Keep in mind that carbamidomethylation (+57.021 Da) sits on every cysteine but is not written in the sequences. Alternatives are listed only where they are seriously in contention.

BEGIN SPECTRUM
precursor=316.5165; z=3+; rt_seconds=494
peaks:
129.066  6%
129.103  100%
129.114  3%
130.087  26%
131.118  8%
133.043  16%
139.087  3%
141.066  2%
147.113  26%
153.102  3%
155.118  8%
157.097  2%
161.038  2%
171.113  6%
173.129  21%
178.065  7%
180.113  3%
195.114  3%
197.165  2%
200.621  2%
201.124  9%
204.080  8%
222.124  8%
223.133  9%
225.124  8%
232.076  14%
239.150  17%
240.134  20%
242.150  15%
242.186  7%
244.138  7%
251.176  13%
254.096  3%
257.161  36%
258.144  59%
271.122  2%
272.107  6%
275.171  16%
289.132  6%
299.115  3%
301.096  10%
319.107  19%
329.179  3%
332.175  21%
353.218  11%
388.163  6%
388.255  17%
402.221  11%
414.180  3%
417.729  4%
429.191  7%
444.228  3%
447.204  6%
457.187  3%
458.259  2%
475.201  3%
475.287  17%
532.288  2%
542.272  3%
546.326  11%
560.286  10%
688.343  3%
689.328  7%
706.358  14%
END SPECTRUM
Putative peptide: LKCASLQK, high
Theoretical neutral mass: 946.5270 Da | Precursor mass error: +0.7 ppm | Cleavages seen: 7 of 7 | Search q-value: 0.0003 | From protein: Albumin (ALB, P02768) | Residues whose order the peaks leave open: none
Identified fragments:
* 129.103 = y1-H2O
* 258.144 = y2-NH3
* 257.161 = y2-H2O
* 147.113 = y1
* 130.087 = y1-NH3
* 319.107 = CAS internal
* 475.287 = y4
* 388.255 = y3
* 275.171 = y2
* 133.043 = imm. C(cam)
* 706.358 = y6
* 402.221 = b3
* 546.326 = y5
* 301.096 = CAS-H2O internal
* 560.286 = b5
* 242.186 = b2
* 689.328 = y6-NH3
* 447.204 = KCAS internal
* 417.729 = y7 2+
* 688.343 = y6-H2O
* 542.272 = b5-H2O
* 329.179 = SLQ internal
* 458.259 = y4-NH3
* 532.288 = a5

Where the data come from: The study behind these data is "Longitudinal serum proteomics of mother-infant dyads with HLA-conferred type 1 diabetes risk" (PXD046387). organism=Homo sapiens. Sample details: material: serum; clinical group: HLA-conferred type 1 diabetes risk. The peptides result from digestion with trypsin. Acquisition: HCD on Q Exactive HF.